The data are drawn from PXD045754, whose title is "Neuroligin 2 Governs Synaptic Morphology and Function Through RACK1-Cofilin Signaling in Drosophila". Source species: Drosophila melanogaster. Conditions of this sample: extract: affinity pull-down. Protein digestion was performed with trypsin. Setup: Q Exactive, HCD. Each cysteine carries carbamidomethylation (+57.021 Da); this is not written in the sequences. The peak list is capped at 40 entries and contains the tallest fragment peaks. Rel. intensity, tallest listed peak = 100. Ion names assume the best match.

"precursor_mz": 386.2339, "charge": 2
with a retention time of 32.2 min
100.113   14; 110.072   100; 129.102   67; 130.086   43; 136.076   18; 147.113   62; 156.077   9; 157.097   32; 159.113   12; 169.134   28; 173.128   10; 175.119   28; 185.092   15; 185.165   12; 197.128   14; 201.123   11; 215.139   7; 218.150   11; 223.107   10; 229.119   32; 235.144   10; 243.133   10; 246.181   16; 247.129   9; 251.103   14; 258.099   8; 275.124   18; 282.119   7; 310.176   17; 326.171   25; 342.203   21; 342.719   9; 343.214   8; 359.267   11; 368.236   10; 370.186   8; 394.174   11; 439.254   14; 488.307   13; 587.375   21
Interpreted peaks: 147.11 [y1 +K], 246.18 [y2 +V], 359.27 [y3 +L], 488.31 [y4 +E], 587.38 [y5 +V], 342.72 [y6²⁺ +P], 185.09 [b2 +SP], 129.10 [y1-H2O], 130.09 [y1-NH3], 157.10 [a2], 326.17 [internal PVE], 342.20 [internal VEL], 439.25 [internal PVEL]
Candidates:
  SPVELVK (almost certain)
PTMs: none | Elemental formula: C35H62N8O11 | Mass error: -0.7 ppm | Share of listed intensity explained: 44% | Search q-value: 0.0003 | Source protein: Protein Mo25 (Mo25, P91891) | Location: 10-16 | Organism: Drosophila melanogaster | Residues the ladder does not order: none